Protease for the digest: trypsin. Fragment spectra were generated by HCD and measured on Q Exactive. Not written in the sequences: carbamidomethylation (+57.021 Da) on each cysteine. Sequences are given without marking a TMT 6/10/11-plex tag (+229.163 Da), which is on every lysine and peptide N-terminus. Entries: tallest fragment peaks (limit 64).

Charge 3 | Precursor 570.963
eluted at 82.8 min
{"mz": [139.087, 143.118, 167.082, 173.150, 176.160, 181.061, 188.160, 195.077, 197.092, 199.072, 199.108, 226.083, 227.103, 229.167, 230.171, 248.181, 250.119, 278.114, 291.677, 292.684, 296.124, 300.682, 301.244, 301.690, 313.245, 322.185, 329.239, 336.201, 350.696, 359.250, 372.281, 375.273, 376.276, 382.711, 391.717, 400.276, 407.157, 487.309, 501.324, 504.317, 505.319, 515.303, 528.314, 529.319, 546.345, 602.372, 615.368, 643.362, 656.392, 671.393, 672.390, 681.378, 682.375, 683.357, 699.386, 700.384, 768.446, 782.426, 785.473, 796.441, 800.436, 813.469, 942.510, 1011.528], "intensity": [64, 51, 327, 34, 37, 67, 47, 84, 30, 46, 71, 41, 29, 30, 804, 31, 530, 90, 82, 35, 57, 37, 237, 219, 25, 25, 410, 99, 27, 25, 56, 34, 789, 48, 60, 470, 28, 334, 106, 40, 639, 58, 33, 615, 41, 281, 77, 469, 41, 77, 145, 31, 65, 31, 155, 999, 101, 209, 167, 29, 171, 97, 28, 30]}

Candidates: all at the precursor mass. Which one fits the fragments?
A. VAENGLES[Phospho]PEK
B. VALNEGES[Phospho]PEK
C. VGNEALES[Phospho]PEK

VAENGLES[Phospho]PEK, candidate A. How many b and y ions match? 11 for A, 8 for B and 8 for C.

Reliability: confident
Labelled peaks: [(199.108, "internal-PE-CO"), (227.103, "internal-PE"), (230.171, "cleaved tag"), (292.684, "y(3)-H2O++"), (301.244, "a(1)+"), (301.690, "y(3)++"), (329.239, "b(1)+"), (336.201, "y(4)-H3PO4++"), (359.250, "y(1)-NH3+"), (372.281, "a(2)+"), (376.276, "y(1)+"), (400.276, "b(2)+"), (487.309, "y(2)-H2O+"), (501.324, "a(3)+"), (505.319, "y(2)+"), (529.319, "b(3)+"), (602.372, "y(3)+"), (615.368, "a(4)+"), (643.362, "b(4)+"), (671.393, "y(4)-H3PO4+"), (672.390, "a(5)+"), (682.375, "b(5)-H2O+"), (683.357, "b(5)-NH3+"), (700.384, "b(5)+"), (785.473, "a(6)+"), (796.441, "b(6)-NH3+"), (800.436, "y(5)-H3PO4+"), (813.469, "b(6)+"), (942.510, "b(7)+"), (1011.528, "b(8)-H3PO4+")]